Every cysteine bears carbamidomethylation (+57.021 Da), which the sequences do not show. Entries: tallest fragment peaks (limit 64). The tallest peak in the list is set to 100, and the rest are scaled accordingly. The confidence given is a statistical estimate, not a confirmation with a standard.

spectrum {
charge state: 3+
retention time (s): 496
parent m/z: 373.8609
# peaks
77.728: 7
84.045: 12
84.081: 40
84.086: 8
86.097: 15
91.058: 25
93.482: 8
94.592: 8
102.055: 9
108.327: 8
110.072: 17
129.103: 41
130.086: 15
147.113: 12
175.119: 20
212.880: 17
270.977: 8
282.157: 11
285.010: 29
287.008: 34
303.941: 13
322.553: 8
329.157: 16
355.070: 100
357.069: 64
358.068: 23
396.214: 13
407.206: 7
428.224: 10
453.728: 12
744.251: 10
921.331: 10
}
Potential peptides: {"GRDVETMRR": "90%"}
Modified residues: none; Formula: C43H78N18O15S; Monoisotopic mass: 1118.5615 Da; Protein match: Importin subunit alpha-4 (Kpna3, O35344); Protein positions: 19-27; Protein's organism: Mus musculus; Neutral mass: 1118.561 Da
Annotation: 175.119 -> y1, 329.157 -> b3, 396.214 -> y6²⁺, 453.728 -> y7²⁺, 84.045 -> immonium E-H2O, 282.157 -> y4²⁺, 428.224 -> b4, 102.055 -> immonium E

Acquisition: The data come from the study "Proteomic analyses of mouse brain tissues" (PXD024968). Material from Mus musculus was analysed. Protease used: trypsin. MS instrument: Q Exactive HF | fragmentation: HCD.